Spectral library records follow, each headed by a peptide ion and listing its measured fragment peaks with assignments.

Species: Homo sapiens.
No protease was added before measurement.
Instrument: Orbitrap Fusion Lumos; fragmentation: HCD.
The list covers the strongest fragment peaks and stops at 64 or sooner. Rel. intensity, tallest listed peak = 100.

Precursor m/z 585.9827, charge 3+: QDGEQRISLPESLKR
120.081	4	?
129.102	14	?
136.075	5	?
175.119	8	y_1+
178.259	49	?
184.169	8	?
187.071	3	internal-GE
198.087	2	?
199.107	3	internal-PE-CO
202.107	4	?
217.118	3	?
226.082	3	b_2-H2O+
227.066	4	b_2-NH3+
227.102	4	internal-PE
244.092	4	b_2+
252.108	2	?
252.168	2	y_4++
284.185	8	?
285.188	8	?
347.204	3	?
349.146	4	b_6-NH3++
365.215	44	y_6++
386.272	3	?
391.692	4	?
416.910	2	?
421.757	3	y_7++
440.200	5	?
448.714	5	b_8-H2O++
449.206	9	b_8-NH3++
457.718	3	b_8++
485.281	3	internal-QRIS
486.288	6	?
502.807	3	?
503.329	15	y_4+
505.254	3	b_9-H2O++
573.972	3	?
574.300	6	?
574.637	7	?
579.979	79	parent-H2O+++
580.312	100	parent-NH3+++
632.372	13	y_5+
663.896	8	y_11++
679.314	3	?
683.768	4	?
697.288	6	b_6-NH3+
712.394	3	y_6-NH3+
726.877	3	?
729.424	70	y_6+
745.403	2	?
755.053	4	?
756.927	26	y_13++
765.893	2	?
777.401	4	?
782.407	2	b_14-H2O++
810.371	4	b_7-NH3+
814.440	19	y_14++
842.507	5	y_7+
879.394	10	?
897.404	17	b_8-NH3+
914.428	4	b_8+
929.542	6	y_8+
982.493	8	?
1010.489	21	b_9-NH3+
1027.514	6	b_9+
Posterior probability: 99%

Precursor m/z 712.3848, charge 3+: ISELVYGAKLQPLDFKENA
120.081	8	Imm-F
129.102	14	?
130.050	4	?
133.086	10	?
136.075	11	Imm-Y
147.076	8	?
173.128	5	a_2+
175.096	2	?
177.112	4	?
178.245	4	?
178.254	100	?
178.264	43	?
178.271	5	?
183.112	4	b_2-H2O+
183.149	3	?
184.073	2	?
185.164	3	?
190.051	3	?
201.123	7	b_2+
213.159	2	?
215.139	3	?
217.081	4	?
243.132	2	?
245.112	4	?
276.170	2	?
312.155	15	b_3-H2O+
326.170	2	internal-PLD
330.165	18	b_3+
415.255	3	a_4+
419.221	3	?
429.234	8	internal-SELV
443.249	6	b_4+
444.247	3	?
461.235	4	y_4+
467.236	4	y_8++
498.301	3	?
527.195	3	?
545.285	4	?
608.301	5	y_5+
611.373	3	?
650.266	2	?
658.272	4	?
661.367	8	?
676.281	11	?
694.260	25	?
715.884	3	y_13++
716.380	4	y_13++ M+1
723.331	4	y_6+
760.435	4	?
788.905	3	y_14-NH3++
797.416	15	y_14++
835.430	3	?
836.419	4	y_7+
846.952	8	y_15++
903.491	3	y_16++
916.438	3	y_8-NH3+
933.466	20	y_8+
959.511	2	?
968.011	3	y_17++
986.530	3	?
1011.530	4	y_18++
1044.505	4	y_9-NH3+
1089.594	3	?
1174.603	3	y_10+
Posterior probability: 99%

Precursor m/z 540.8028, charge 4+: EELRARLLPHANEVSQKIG
120.081	11	?
129.102	100	?
136.076	7	?
178.255	94	?
178.265	10	?
183.149	13	internal-LP-CO
189.123	19	y_2+
211.144	23	internal-LP
216.098	12	internal-SQ
229.154	7	?
240.134	28	?
317.217	13	y_3+
327.165	11	?
330.202	10	?
396.571	18	?
405.903	30	b_10+++
427.146	33	?
427.254	38	?
429.581	10	b_11+++
457.277	14	internal-SQKI
458.269	7	?
467.596	32	b_12+++
485.013	19	?
485.263	12	?
489.766	7	?
491.295	17	b_8++
501.280	13	?
510.610	88	b_13+++
515.044	9	?
515.296	14	?
517.539	15	?
517.790	28	?
518.042	18	?
522.045	22	?
522.294	37	?
522.354	15	?
528.627	13	?
532.311	32	y_5+
534.302	19	?
536.300	12	parent-H2O++++
536.547	26	parent-NH3++++
536.797	22	parent-NH3++++ M+1
543.632	24	b_14+++
543.968	27	b_14+++ M+1
566.639	24	?
572.645	23	b_15+++
578.314	9	?
594.354	13	?
608.351	60	b_10++
609.660	8	?
615.331	9	b_16+++
631.378	15	y_6+
643.870	17	b_11++
652.685	9	?
700.892	14	b_12++
751.415	8	?
765.411	48	b_13++
801.449	7	?
814.946	29	b_14++
849.456	26	b_15-H2O++
858.463	29	b_15++
908.492	9	?
913.984	8	b_16-NH3++
922.491	42	b_16++
Posterior probability: 99%

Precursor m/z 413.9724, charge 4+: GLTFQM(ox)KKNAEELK
120.080	19	Imm-F
129.102	24	y_1-H2O+
130.086	12	y_1-NH3+
143.117	100	a_2+
147.112	18	y_1+
165.102	4	?
171.112	13	b_2+
177.102	4	?
178.259	29	?
195.076	2	?
203.117	5	?
221.128	76	internal-TF-CO
231.112	4	internal-TF-H2O
242.185	2	y_2-H2O+
249.123	9	internal-TF
260.196	25	y_2+
276.134	6	internal-FQ
371.228	7	y_3-H2O+
389.238	4	y_3+
393.468	4	?
393.719	4	?
406.545	3	?
409.468	4	parent-H2O++++
409.719	2	parent-NH3++++
439.908	3	?
440.244	4	?
449.563	2	?
461.242	13	y_11+++
467.587	3	?
473.592	5	?
477.253	2	?
480.279	4	y_8++
483.244	2	?
488.921	3	?
489.254	6	?
494.924	18	y_12+++
498.252	4	?
518.280	4	y_4+
521.799	6	y_9-CH4SO++
535.766	2	?
553.796	9	y_9++
561.766	2	?
568.307	3	?
568.802	2	?
576.821	8	?
577.315	25	?
585.826	11	y_10-CH4SO++
589.318	7	y_5+
600.306	4	?
608.820	22	y_10-H2O++
609.314	28	y_10-NH3++
612.289	3	?
617.825	14	y_10++
654.833	2	?
659.361	8	y_11-CH4SO++
691.359	13	y_11++
700.359	2	?
703.361	13	y_6+
813.445	2	y_7-H2O+
831.456	9	y_7+
894.433	3	?
958.435	2	?
959.547	6	y_8+
1071.517	2	?
Posterior probability: 99%